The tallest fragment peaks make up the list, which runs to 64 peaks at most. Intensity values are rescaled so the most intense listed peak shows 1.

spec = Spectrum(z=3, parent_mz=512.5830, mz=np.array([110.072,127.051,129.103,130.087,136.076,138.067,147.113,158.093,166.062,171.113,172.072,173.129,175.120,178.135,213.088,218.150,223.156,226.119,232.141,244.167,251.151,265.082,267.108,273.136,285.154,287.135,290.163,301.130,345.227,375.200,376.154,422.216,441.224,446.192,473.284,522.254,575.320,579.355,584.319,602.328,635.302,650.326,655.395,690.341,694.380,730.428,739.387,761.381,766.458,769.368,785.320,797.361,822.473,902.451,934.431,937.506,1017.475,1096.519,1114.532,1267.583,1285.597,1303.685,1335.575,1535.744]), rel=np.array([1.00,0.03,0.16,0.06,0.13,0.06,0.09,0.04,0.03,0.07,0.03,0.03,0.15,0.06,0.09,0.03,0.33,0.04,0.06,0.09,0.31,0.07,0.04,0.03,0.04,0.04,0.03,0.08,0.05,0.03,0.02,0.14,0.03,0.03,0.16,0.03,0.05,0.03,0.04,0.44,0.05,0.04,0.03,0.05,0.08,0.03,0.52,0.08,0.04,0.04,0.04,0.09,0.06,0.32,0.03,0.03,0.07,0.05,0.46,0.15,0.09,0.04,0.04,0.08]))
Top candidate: HLGNPDYHEQLGR, probability 0.99
Molecular formula: C66H98N22O21 | Calculated mass: 1534.7277 Da | Organism: Streptomyces rimosus | Precursor neutral mass: 1534.727 Da
Annotation: 110.07 is immonium H | 739.39 is y6 | 1114.53 is y9 | 602.33 is y5 | 223.16 is a2 | 902.45 is y7 | 251.15 is b2 | 473.28 is y4 | 175.12 is y1 | 1267.58 is y11-H2O | 422.22 is b4 | 136.08 is immonium Y | 1285.60 is y11 | 797.36 is b7 | 213.09 is PD internal | 1535.74 is precursor | 301.13 is YH internal | 171.11 is LG internal | 1017.48 is y8 | 232.14 is y2 | 1096.52 is y9-H2O | 345.23 is y3 | 158.09 is y1-NH3 | 267.11 is HE internal | 769.37 is a7 | 584.32 is y5-H2O | 273.14 is YH-CO internal | 172.07 is GN internal | 290.16 is b3-H2O | 376.15 is PDY internal

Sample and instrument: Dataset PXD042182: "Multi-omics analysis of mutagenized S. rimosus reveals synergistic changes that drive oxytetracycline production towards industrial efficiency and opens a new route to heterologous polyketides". Organism(s): Streptomyces rimosus subsp. rimosus. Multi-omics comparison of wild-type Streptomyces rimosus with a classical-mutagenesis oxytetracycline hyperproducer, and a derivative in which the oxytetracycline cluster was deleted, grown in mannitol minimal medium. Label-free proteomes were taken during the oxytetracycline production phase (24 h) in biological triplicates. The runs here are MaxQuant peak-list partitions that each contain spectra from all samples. Glass-bead lysis in ammonium bicarbonate, trifluoroethanol, DTT/iodoacetamide, trypsin digestion, SepPak cleanup; nanoLC C18 67 min gradient on Q Exactive Plus, data-dependent top 10 HCD; MaxQuant label-free quantification. Sample conditions: material: cells. The digesting enzyme was trypsin. Charge deconvolution was applied to those fragments whose charge was readable.